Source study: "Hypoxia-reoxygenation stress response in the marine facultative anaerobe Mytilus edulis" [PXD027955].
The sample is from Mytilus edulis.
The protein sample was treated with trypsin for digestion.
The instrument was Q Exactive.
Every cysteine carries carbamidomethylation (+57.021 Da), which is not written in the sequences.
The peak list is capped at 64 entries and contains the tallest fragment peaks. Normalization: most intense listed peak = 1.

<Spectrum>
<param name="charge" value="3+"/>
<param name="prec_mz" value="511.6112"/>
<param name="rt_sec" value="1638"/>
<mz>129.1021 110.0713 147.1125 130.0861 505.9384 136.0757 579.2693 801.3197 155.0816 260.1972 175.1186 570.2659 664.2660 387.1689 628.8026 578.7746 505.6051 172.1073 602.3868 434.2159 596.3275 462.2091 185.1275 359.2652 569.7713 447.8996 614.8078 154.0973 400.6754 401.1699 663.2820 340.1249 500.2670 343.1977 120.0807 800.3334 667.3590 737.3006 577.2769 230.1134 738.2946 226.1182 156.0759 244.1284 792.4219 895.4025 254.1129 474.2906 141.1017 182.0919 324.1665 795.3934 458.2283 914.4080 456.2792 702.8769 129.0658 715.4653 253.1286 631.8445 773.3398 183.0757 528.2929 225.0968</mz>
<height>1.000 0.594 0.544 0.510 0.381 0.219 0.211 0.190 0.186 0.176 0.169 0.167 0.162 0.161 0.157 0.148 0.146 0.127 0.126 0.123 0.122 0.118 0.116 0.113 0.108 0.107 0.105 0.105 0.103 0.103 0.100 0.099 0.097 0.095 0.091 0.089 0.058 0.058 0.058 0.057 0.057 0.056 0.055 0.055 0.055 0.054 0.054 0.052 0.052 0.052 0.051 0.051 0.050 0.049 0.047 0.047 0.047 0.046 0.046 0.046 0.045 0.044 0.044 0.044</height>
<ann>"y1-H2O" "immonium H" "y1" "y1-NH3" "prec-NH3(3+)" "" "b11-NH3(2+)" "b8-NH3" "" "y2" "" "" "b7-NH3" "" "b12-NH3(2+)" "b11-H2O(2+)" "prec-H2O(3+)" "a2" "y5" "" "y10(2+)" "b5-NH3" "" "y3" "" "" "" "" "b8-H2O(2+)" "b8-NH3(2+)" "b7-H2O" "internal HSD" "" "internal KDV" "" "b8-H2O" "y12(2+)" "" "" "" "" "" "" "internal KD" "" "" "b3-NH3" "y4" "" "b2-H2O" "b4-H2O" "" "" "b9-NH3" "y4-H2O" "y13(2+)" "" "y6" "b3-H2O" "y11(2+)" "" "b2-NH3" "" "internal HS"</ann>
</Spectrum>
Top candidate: QAAAHSDHLKDVLK
Chance of being right: 0.99
Calculated mass: 1531.8107 Da; Error: +0.7 ppm; Matched intensity: 71%; Backbone bonds with an ion: 10 of 13; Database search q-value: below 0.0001; Protein: MICOS complex subunit MIC60 (MEDL_49631, A0A8S3TUH2); Position in protein: 441-454; Protein's organism: Mytilus edulis; Neutral mass: 1531.812 Da; Order not shown by the fragments: H5-H8